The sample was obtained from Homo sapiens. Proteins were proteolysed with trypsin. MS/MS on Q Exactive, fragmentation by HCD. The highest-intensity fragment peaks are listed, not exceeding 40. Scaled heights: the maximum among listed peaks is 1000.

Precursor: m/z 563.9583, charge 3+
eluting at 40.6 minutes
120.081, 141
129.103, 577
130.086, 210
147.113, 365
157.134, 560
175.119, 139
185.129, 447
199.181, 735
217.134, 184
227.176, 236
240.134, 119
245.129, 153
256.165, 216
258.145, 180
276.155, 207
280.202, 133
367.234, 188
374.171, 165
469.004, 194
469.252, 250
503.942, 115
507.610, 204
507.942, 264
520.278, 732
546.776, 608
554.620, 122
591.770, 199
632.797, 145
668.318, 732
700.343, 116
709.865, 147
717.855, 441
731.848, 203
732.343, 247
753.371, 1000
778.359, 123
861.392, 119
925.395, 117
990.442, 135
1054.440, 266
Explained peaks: [(147.11, "y1 +K"), (276.16, "y2 +E"), (520.28, "y4 +PF"), (778.36, "y6 +EE"), (925.40, "y7 +M(ox)"), (1054.44, "y8 +E"), (591.77, "y9++ +K"), (732.34, "y12++ +AN(-nh3)L"), (227.18, "b2 +LL"), (129.10, "y1-H2O"), (130.09, "y1-NH3"), (258.15, "y2-H2O"), (990.44, "y8-CH4SO"), (700.34, "y12-CH4SO++"), (280.20, "b3-H2O"), (199.18, "a2"), (374.17, "internal EPF"), (120.08, "F immonium")]
Best match: LLAN(-nh3)LKEM(ox)EEPFEK - tentative
Measured neutral mass: 1688.853 Da